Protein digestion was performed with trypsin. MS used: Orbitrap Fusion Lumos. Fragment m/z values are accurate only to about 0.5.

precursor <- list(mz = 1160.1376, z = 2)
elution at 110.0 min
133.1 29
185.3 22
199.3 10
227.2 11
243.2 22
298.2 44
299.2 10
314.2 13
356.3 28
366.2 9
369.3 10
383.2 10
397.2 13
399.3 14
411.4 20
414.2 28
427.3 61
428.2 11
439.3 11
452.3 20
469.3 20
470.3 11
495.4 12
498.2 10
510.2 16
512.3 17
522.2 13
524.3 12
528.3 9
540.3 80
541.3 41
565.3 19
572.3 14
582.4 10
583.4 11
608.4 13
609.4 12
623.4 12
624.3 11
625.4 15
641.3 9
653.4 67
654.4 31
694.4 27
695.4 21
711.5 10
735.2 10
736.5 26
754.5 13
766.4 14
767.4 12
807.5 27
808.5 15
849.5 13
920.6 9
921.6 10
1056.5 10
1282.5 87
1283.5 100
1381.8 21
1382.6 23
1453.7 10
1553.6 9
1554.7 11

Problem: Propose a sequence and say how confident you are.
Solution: IALIELITAVPESAYYGTPAAR, almost certain

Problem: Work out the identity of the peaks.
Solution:
414.2,y4+
572.3,y6+ +GT
1056.5,y10+
1282.5,y12+ +PE
1381.8,y13+ +V
1553.6,y15+ +TA
185.3,b2+ +IA
298.2,b3+ +L
411.4,b4+ +I
540.3,b5+ +E
653.4,b6+ +L
766.4,b7+ +I
397.2,y4-NH3+
498.2,y5-NH3+
849.5,b8-H2O+
920.6,b9-H2O+
383.2,a4+
512.3,a5+
625.4,a6+
654.4,b6+ 13C
1382.6,y13+ 13C
1554.7,y15+ 13C

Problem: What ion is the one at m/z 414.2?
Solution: m/z 414.2, ion y4+, the last 4 residues (PAAR), charge 1+.

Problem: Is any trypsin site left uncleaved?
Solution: No missed cleavages.